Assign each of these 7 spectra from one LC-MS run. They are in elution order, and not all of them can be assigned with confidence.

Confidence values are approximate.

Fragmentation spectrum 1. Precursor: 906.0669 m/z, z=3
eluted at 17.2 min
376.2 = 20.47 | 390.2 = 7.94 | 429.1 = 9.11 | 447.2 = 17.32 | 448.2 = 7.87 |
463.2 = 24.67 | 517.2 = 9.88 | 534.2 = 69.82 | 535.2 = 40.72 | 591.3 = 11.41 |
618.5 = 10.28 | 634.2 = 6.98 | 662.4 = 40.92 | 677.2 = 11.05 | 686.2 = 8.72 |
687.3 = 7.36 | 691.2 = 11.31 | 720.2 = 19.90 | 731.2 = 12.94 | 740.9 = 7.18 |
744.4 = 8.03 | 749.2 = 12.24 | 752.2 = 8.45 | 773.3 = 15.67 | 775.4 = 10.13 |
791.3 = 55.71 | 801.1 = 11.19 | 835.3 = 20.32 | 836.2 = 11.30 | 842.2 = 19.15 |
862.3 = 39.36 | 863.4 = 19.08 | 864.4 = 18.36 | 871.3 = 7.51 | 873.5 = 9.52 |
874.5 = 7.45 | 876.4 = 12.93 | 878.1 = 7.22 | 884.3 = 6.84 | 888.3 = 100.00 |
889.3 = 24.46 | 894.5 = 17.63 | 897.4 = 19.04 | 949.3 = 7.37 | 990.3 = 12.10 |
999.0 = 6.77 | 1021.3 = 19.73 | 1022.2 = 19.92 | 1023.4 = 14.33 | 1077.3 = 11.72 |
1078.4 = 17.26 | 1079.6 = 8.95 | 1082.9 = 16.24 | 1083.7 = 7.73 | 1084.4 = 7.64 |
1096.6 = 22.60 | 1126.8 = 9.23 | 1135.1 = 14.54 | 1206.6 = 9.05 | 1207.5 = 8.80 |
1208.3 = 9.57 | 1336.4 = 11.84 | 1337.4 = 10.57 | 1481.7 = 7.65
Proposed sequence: [TMT6plex]-GTMDDISQEEGSSQGEDSVSGSQR with an M+1 precursor (fair); [TMT6plex]-GTMDDISQ[Deamidated]EEGSSQGEDSVSGSQR (speculative)
Annotated peaks (first sequence):
y3: 390.2
y4-H2O: 429.1
y4: 447.2
y5-NH3: 517.2
y5: 534.2
b4: 634.2
y13++: 662.4
y14++: 691.2
y7: 720.2
b5-H2O or b12-H2O++: 731.2
b5: 749.2
y8: 835.3
y8 isotope: 836.2
b6: 862.3
b6 isotope: 863.4
b15++: 876.4
y17++: 884.3
b7: 949.3
y10: 1021.3
b8: 1077.3
b20++: 1135.1

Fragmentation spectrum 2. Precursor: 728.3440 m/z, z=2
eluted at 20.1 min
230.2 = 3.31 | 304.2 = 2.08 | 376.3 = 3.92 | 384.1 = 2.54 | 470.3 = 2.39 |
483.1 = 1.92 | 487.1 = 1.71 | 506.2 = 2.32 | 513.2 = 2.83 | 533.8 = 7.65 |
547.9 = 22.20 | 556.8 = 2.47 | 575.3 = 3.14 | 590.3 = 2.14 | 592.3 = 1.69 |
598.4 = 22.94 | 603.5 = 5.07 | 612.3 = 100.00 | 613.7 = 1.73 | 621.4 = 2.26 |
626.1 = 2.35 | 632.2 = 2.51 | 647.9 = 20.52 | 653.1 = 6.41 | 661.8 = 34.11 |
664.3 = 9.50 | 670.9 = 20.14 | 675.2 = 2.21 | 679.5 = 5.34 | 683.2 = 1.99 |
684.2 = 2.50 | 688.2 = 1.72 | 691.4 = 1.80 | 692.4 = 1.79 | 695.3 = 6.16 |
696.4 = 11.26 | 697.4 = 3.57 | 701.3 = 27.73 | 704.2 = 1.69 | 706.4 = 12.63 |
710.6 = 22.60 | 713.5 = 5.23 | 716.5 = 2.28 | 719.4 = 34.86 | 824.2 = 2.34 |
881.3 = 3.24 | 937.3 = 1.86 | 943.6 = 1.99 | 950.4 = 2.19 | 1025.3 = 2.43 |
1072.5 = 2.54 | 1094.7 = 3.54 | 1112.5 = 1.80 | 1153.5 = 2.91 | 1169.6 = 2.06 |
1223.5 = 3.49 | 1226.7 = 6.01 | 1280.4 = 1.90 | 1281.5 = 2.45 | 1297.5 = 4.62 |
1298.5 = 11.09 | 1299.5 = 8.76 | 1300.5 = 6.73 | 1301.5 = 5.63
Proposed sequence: [TMT6plex]-GGSGSGPTIEEVD, carrying a sodium ion in place of a proton (+21.982 Da) at an undetermined site (tentative)
Annotated peaks:
y3: 384.1
b4-H2O: 470.3
y4: 513.2
b5: 575.3
y5: 626.1
b6: 632.2
a7: 701.3
precursor-H2O++: 719.4
y8: 881.3
y9-H2O: 950.4
b10: 1072.5
y12: 1169.6

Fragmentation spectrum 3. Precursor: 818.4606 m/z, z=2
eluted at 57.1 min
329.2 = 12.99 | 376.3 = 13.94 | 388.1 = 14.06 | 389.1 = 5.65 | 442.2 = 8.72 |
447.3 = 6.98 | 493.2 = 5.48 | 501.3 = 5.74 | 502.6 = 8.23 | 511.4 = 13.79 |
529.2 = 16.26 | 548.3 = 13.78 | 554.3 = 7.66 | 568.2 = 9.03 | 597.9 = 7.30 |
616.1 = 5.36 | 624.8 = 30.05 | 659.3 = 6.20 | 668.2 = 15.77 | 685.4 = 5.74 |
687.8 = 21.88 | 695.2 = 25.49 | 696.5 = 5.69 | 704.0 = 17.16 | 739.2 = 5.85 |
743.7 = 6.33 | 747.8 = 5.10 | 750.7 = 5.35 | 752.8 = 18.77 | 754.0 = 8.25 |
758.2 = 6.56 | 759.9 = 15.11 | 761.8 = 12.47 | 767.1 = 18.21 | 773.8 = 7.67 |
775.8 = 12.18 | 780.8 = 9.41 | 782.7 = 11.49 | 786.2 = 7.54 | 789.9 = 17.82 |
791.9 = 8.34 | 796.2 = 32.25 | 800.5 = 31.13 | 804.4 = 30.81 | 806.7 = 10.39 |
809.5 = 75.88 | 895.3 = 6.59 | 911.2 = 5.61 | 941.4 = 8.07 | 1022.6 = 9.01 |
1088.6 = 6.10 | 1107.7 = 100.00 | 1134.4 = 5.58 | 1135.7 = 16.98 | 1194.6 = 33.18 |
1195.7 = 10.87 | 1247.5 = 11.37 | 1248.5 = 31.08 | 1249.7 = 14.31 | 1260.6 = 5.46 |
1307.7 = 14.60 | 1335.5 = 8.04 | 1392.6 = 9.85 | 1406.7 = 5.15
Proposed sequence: TQVLSPDSLFTAK[TMT6plex] (firm)
Annotated peaks:
b3: 329.2
y1: 376.3
b4: 442.2
y2: 447.3
a5: 501.3
b5-H2O: 511.4
b5: 529.2
y3: 548.3
y8++: 554.3
y9++: 597.9
y4: 695.2
y11++: 704.0
precursor-H2O++: 809.5
b9: 941.4
b10: 1088.6
y8: 1107.7
y9: 1194.6
y9 isotope: 1195.7
b12: 1260.6
y10: 1307.7
y11: 1406.7

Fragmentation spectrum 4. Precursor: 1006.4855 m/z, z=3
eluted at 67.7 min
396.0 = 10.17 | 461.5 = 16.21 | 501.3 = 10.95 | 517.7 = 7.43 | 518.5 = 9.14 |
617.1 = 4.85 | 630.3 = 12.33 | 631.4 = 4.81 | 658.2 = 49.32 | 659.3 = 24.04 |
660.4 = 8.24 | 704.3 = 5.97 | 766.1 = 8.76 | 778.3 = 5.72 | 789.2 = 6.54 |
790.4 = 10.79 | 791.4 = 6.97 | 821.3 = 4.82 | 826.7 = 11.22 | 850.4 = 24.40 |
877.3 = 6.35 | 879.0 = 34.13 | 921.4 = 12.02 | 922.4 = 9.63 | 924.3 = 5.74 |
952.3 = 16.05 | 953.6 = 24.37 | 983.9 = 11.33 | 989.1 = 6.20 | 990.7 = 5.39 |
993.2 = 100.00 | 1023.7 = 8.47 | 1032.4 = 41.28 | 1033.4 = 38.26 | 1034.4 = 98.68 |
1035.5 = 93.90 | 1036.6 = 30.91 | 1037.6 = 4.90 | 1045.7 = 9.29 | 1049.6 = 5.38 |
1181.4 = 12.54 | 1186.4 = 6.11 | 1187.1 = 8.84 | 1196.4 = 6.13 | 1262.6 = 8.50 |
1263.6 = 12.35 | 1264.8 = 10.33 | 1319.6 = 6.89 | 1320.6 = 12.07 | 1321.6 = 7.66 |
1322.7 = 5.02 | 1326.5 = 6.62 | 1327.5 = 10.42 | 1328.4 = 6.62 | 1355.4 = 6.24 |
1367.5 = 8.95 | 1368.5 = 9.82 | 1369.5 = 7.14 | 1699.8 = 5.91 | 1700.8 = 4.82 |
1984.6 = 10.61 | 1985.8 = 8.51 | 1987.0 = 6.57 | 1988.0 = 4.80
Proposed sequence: [TMT6plex]-TPPPPAMIPMGPAYN[Deamidated]GYPGGYPGDVDR (tentative)
Annotated peaks:
b8++: 517.7
y6: 658.2
y6 isotope: 659.3
y14++: 766.1
b6: 790.4
b6 isotope: 791.4
y7: 821.3
y16++: 850.4
b7: 921.4
y19-NH3++ or y19-H2O++: 983.9
b17++: 993.2
y10: 1032.4
b8: 1034.4
b10: 1262.6
b11: 1319.6
y13: 1367.5

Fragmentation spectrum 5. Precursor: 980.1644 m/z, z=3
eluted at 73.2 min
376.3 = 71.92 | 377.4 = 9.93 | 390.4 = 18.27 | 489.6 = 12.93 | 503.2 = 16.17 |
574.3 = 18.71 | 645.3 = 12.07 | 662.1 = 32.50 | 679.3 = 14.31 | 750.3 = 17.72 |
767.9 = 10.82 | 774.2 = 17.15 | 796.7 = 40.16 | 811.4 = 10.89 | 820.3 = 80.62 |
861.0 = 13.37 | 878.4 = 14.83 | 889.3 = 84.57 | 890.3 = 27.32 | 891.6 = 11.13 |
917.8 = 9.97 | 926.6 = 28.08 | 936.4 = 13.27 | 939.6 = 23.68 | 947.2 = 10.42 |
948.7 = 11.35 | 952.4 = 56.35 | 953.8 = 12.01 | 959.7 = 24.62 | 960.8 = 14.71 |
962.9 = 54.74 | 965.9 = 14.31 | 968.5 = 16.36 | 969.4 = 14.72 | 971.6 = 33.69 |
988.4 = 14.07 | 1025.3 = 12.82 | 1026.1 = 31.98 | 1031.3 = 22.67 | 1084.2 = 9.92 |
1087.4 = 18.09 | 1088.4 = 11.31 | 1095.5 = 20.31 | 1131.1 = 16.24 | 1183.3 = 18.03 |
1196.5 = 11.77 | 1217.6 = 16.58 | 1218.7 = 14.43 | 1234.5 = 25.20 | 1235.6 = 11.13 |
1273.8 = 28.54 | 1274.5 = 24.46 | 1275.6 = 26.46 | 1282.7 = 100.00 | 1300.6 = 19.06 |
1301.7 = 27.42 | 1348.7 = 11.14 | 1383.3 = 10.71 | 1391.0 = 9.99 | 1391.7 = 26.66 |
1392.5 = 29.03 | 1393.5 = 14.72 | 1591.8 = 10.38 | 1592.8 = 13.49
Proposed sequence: [TMT6plex]-C[Carbamidomethyl]LAAEDVVFIGPDTHAIQAMGDK[TMT6plex] with a sodium ion in place of a proton (+21.982 Da); the site is not settled (good)
Annotated peaks:
y1: 376.3
y1 isotope: 377.4
b2: 503.2
b3: 574.3
b4: 645.3
y4: 679.3
y5: 750.3
y12++: 767.9
b5: 774.2
y13++: 796.7
b13++: 820.3
y6: 878.4
b6: 889.3
b6 isotope: 890.3
y15++: 926.6
b7: 988.4
b17++: 1031.3
b19++: 1131.1
y20++: 1183.3
b9: 1234.5
b9 isotope: 1235.6
y22++: 1275.6
y10: 1300.6
y13: 1591.8

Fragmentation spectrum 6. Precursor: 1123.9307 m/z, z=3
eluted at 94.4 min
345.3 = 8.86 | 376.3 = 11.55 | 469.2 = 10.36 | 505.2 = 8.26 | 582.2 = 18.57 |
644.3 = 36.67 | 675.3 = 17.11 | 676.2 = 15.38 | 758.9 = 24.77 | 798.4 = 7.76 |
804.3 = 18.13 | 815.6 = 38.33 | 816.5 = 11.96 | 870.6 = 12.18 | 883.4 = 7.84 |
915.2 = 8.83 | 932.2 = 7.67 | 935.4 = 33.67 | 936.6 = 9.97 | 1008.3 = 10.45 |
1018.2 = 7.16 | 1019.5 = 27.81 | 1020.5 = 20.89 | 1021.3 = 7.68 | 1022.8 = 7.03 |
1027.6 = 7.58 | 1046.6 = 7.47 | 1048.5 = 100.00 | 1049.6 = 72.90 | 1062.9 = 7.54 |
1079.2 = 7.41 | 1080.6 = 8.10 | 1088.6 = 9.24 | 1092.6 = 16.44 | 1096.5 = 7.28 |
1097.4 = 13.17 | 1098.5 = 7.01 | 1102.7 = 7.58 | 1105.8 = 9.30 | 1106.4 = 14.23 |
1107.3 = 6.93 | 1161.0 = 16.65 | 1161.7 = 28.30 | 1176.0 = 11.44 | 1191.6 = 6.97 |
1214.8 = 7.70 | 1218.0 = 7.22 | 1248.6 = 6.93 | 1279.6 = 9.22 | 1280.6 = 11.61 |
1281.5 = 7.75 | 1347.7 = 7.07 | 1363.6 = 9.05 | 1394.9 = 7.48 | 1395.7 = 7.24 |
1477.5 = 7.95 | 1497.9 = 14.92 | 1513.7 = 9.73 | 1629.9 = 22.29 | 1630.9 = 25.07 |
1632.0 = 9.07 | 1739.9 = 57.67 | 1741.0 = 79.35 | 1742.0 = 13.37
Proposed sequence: [TMT6plex]-DGIEPGHIPGTVNIPFTDFLSQEGLEK[TMT6plex] with an M+1 precursor (good)
Annotated peaks:
b1: 345.3
y1: 376.3
y2: 505.2
b4: 644.3
y4: 675.3
b13++: 758.9
b6: 798.4
y5: 804.3
b14++: 815.6
y13++: 870.6
b7: 935.4
y7: 1019.5
b8: 1048.5
b8 isotope: 1049.6
y19++: 1161.0
b20++: 1176.0
y9: 1279.6
b23++: 1347.7
y23++: 1363.6
b14: 1629.9
b14 isotope: 1630.9
y13: 1739.9

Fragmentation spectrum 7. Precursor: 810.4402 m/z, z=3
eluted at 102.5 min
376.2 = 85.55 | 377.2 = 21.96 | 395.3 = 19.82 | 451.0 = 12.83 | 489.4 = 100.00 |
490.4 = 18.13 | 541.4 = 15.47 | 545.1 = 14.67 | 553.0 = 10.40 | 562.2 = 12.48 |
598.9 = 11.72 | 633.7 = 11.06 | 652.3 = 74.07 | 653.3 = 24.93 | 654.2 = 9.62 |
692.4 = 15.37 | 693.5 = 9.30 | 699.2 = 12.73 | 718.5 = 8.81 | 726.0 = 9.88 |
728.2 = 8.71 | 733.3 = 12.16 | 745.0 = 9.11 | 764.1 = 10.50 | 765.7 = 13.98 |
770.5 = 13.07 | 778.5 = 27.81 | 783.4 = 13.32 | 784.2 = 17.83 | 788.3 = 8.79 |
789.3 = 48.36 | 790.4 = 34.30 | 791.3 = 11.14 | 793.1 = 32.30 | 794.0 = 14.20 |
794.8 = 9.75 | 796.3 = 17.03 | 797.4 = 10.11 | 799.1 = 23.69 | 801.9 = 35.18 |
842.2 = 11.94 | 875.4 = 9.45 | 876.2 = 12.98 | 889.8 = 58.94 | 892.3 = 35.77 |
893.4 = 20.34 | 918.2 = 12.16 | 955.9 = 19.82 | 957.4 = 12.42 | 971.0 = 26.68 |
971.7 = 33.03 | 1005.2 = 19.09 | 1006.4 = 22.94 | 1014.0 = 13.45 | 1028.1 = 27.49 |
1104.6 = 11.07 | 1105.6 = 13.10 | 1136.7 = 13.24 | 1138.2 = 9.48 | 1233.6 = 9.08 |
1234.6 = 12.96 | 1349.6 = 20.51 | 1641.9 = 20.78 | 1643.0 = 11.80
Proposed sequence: [TMT6plex]-TLTFAELVEDYEHYIK[TMT6plex] (firm)
Annotated peaks:
y1: 376.2
y1 isotope: 377.2
y4++: 395.3
y2: 489.4
y2 isotope: 490.4
y6++: 541.4
b3: 545.1
b8++: 553.0
y7++: 598.9
y3: 652.3
y3 isotope: 653.3
b4: 692.4
y4: 789.3
b13++: 889.8
b6: 892.3
b6 isotope: 893.4
y5: 918.2
b14++: 971.0
b8: 1104.6
b9: 1233.6

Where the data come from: Material from Homo sapiens was analysed. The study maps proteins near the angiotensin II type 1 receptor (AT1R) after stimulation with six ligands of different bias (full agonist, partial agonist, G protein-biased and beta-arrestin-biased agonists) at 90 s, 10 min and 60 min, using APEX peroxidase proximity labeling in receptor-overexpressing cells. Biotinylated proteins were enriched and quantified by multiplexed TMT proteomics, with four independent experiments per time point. Experimental condition: material: cells (streptavidin-enriched proximity-labeled proteins); genotype: doxycycline-inducible AT1R-APEX overexpression; extract: biotin-streptavidin enrichment; method: TMT multiplexed labeling, Orbitrap. Enzymatic digestion was performed using trypsin. These are CID spectra. Low-resolution MS/MS; allow 0.5 m/z on fragment masses.